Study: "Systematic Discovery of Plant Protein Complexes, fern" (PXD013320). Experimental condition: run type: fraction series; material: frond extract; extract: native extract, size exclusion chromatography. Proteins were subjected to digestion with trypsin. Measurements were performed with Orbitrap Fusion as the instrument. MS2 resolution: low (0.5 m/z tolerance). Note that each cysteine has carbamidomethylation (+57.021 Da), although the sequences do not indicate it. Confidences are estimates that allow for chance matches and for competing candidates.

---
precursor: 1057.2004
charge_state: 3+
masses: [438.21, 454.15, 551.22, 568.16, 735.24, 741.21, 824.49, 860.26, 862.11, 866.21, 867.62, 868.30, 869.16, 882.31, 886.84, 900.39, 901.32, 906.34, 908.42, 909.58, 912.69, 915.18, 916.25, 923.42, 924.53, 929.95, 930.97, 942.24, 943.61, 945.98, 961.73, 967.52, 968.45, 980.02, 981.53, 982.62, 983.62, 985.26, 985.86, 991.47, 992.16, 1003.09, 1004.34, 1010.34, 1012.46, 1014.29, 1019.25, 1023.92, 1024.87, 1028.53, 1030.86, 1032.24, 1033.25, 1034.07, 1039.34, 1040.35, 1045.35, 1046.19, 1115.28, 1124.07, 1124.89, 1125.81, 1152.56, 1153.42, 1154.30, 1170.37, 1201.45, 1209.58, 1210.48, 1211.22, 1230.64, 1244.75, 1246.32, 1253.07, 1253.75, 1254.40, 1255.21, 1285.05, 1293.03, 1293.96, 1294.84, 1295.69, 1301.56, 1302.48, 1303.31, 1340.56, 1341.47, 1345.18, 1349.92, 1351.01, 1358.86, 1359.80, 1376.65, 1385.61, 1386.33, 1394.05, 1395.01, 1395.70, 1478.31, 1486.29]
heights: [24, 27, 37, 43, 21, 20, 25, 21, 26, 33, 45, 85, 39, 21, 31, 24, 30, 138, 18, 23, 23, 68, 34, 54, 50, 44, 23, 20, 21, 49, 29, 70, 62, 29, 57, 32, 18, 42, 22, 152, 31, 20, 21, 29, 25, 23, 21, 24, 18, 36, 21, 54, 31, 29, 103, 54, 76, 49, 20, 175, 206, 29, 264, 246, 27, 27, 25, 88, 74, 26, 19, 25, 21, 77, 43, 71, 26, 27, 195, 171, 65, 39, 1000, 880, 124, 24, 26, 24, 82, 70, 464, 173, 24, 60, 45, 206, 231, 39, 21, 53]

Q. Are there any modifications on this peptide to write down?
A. Negative.

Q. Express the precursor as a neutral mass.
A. From (m/z − 1.00728) × 3 we get 3168.579 Da.

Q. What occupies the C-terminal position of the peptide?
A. R, that is, arginine.

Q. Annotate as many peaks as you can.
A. 1028.53 y(10), 945.98 y(18)^2+, 981.53 y(19)^2+ +A, 1124.07 y(22)^2+ +PST, 1209.58 y(24)^2+ +NG, 1301.56 y(26)^2+ +PS, 868.30 y(26)^3+, 1358.86 y(27)^2+ +N, 1394.05 y(28)^2+ +A, 923.42 b(10), 1349.92 y(27)-H2O^2+, 906.34 y(27)^3+ or b(10)-NH3, 991.47 y(30)^3+ or b(20)-H2O^2+, 1152.56 y(23)^2+ or y(12)-H2O, 1293.03 y(26)-H2O^2+ or y(26)-NH3^2+

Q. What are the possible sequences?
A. VVAIANPSNGPSTAQQSDYVAAISSLHSATGR - 99%

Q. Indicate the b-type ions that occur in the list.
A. b10.

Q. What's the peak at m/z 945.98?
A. The identity of the m/z 945.98 peak is y(18)^2+: the last 18 residues (QQSDYVAAISSLHSATGR), charge 2+.

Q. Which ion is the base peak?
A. m/z 1301.56 corresponds to y(26)^2+, i.e. the last 26 residues (PSNGPSTAQQSDYVAAISSLHSATGR), charge 2+.

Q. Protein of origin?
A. Spherulation-specific family 4 (KP509_09G037900, A0A8T2U6K7), residues 73 to 104.